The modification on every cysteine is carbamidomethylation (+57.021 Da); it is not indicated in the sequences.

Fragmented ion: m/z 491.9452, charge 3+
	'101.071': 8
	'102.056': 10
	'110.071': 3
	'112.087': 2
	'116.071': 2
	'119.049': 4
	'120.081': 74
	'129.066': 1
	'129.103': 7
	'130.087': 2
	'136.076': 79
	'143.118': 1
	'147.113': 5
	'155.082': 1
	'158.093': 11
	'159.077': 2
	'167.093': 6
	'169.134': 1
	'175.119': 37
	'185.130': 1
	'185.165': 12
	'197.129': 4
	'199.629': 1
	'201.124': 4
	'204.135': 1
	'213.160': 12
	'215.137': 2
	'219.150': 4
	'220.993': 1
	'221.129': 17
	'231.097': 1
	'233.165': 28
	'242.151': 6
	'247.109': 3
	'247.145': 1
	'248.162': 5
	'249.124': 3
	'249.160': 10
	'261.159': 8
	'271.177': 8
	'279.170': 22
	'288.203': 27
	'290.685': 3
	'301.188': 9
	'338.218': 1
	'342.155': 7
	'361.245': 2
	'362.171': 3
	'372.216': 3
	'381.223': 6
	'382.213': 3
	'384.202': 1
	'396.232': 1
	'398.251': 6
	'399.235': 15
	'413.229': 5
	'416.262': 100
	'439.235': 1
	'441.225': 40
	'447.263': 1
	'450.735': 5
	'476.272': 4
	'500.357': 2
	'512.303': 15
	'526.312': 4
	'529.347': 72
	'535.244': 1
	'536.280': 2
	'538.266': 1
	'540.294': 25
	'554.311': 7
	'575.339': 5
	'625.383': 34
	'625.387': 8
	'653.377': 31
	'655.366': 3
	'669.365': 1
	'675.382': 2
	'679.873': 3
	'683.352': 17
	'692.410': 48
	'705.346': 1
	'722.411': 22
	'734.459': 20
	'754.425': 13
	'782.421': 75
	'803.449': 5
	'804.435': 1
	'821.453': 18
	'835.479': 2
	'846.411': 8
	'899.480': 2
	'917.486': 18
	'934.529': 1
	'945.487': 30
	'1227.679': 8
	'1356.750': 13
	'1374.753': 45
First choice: QLRVVM(ox)SEVAGLR - almost certain, 99%
Formula: C62H112N20O19S; Theoretical neutral mass: 1472.8133 Da; Intensity explained: 20%; Taxon: Trypanosoma brucei; Order taken from the database: Q1-L2, V4-M6, S7-V9, A10-G11
Ions assigned: y1 = 175.119, y2 = 288.203, y4 = 416.262, b2 = 242.151, b3 = 398.251, b3 2+ = 199.629, b6 2+ = 372.216, y1-NH3 = 158.093, y2-NH3 = 271.177, y4-NH3 = 399.235, b3-NH3 = 381.223, a1 = 101.071, Imm-E = 102.056, Imm-R-NH3 = 112.087

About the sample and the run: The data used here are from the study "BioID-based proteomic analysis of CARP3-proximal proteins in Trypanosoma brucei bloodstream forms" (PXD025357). Sample origin: Trypanosoma brucei. Recorded for this sample: material: cells; time: bloodstream form. The peptides come from proteins digested with trypsin. Instrument = Q Exactive. Fragment peaks have been charge-reduced to 1+ wherever their charge could be determined.